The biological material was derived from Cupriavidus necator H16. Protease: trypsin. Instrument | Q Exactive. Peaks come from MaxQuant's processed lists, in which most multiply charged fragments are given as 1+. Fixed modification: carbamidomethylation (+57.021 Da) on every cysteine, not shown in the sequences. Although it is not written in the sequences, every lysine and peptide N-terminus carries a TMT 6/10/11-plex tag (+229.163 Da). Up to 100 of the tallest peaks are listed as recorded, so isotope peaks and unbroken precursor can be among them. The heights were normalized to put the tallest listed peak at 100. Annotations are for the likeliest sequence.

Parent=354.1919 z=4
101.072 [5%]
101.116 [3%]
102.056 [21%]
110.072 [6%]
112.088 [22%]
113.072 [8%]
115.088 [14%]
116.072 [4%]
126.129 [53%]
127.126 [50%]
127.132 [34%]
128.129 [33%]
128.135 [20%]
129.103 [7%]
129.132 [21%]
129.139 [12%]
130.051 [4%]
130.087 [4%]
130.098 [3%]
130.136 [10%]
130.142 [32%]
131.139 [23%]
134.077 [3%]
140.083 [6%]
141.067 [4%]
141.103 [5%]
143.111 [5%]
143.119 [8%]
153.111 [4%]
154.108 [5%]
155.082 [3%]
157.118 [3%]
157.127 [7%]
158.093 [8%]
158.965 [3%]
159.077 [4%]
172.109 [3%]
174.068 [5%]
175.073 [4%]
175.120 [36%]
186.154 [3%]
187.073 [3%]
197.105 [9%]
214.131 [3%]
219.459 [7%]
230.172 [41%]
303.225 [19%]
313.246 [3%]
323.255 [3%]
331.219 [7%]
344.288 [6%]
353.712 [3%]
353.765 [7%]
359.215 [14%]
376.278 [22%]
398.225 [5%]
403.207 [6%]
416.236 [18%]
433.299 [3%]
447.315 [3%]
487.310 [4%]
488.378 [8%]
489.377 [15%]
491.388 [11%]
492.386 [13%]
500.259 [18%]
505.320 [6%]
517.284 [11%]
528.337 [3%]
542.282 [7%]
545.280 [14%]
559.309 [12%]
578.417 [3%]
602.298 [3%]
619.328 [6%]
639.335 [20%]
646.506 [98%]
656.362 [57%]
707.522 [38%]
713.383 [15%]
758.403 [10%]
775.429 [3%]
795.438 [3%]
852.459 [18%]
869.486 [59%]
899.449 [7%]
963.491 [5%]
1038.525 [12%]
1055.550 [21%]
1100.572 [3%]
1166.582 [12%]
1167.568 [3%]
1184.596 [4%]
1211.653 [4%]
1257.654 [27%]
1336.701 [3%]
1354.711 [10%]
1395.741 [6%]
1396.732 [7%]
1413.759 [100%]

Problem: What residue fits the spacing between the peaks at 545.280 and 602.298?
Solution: The gap is 57.018, which matches glycine (G), residue mass 57.021.

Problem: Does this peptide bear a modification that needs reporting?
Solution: No modification to report.

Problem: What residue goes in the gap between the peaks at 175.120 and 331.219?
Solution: It works out to 156.099, which fits arginine (R) (residue mass 156.101).

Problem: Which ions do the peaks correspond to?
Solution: y1 175.120 | y2 331.219 | y5 559.309 | y6 656.362 | y6+++ 219.459 | y8 869.486 | y10 1055.550 | b1 359.215 | b2 416.236 | b3 545.280 | b4 602.298 | b5 758.403 | y1-NH3 158.093 | y6-NH3 639.335 | y7-NH3 795.438 | y8-NH3 852.459 | y10-NH3 1038.525 | b2-H2O 398.225 | a3 517.284 | prec 1413.759 | immonium E 102.056 | immonium R-NH3 112.088 | cleaved tag 230.172 | reporter ion 126.129 | reporter ion 127.126 | reporter ion 127.132 | reporter ion 128.129 | reporter ion 128.135 | reporter ion 129.132 | reporter ion 129.139 | reporter ion 130.136 | reporter ion 130.142 | reporter ion 131.139

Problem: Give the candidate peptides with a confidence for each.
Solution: EGEGRPGGNRR
Assignment confidence: very high, 99%
Runners-up: none in contention

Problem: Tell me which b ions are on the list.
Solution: b1, b2, b3, b4 and b5.

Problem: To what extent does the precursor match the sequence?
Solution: The mass error is -3.6 ppm, as the calculated m/z is 354.1932.